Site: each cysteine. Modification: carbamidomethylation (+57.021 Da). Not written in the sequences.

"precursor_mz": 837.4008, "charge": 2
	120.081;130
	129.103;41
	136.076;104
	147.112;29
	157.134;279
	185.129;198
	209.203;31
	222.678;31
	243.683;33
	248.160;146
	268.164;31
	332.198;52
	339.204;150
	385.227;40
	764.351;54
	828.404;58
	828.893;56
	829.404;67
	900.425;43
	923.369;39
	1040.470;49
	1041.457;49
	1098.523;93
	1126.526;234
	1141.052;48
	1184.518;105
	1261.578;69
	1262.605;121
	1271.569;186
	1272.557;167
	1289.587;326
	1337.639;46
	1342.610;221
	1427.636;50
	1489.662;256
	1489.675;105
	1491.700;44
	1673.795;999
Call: AIFASGSPFPEYHTK with a sodium ion in place of a proton (+21.982 Da); the site is not settled (0.90)
From protein: Malic enzyme (LOC113492630, A0A7E5VCH9); Species: Trichoplusia ni
Fragment assignments:
	120.081;130 (Imm-F)
	129.103;41 (y1-H2O)
	136.076;104 (Imm-Y)
	147.112;29 (y1)
	157.134;279 (a2)
	185.129;198 (b2)
	209.203;31 (none)
	222.678;31 (none)
	243.683;33 (none)
	248.160;146 (y2)
	268.164;31 (none)
	332.198;52 (b3)
	339.204;150 (none)
	385.227;40 (y3)
	764.351;54 (b14 2+)
	828.404;58 (precursor-H2O 2+)
	828.893;56 (precursor-NH3 2+)
	829.404;67 (none)
	900.425;43 (none)
	923.369;39 (none)
	1040.470;49 (y8)
	1041.457;49 (none)
	1098.523;93 (a11)
	1126.526;234 (b11)
	1141.052;48 (none)
	1184.518;105 (y10)
	1261.578;69 (none)
	1262.605;121 (none)
	1271.569;186 (y11)
	1272.557;167 (none)
	1289.587;326 (b12)
	1337.639;46 (none)
	1342.610;221 (y12)
	1427.636;50 (none)
	1489.662;256 (none)
	1489.675;105 (y13)
	1491.700;44 (none)
	1673.795;999 (precursor)

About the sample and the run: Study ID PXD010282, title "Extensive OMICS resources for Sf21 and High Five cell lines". Organisms in this study: Spodoptera frugiperda and Trichoplusia ni. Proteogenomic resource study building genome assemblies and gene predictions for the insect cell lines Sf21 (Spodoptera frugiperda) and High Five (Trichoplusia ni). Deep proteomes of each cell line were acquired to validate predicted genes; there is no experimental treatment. Conditions of this sample: strain: High Five; material: cells; extract: tryptic peptides, high pH reversed-phase prefractionated; method: MaxQuant Andromeda peak list, HCD FTMS. The proteins underwent trypsin digestion. Fragment peaks have been charge-reduced to 1+ wherever their charge could be determined.